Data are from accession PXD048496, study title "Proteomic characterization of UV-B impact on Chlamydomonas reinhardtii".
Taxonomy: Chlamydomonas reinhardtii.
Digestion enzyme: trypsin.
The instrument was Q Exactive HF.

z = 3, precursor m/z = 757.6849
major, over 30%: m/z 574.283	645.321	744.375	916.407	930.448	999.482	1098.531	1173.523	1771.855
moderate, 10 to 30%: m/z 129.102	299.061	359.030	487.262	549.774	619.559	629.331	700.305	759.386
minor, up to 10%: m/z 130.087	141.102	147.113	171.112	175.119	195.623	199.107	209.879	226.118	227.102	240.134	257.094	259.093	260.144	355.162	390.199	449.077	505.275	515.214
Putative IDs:
- MKEEPETAEQPAGEVAPSEGGK | 90%
PTMs: none
Calculated mass: 2270.0373 Da
Precursor error: -1.9 ppm
Explained intensity: 67%
Cleavages seen: 9 of 21
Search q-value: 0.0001
Organism: Chlamydomonas reinhardtii
Precursor neutral mass: 2270.033 Da
Identified fragments: 129.10 [y1-H2O+], 130.09 [y1-NH3+], 147.11 [y1+], 171.11 [internal VA], 199.11 [internal EP-CO], 226.12 [internal QP], 227.10 [internal EP], 259.09 [internal EE], 260.14 [b2+], 355.16 [internal EQP], 390.20 [y4+], 549.77 [y12++], 574.28 [y6+], 645.32 [y7+], 744.38 [y8+], 916.41 [b8+], 930.45 [y10+], 1098.53 [y12+], 1173.52 [b10+]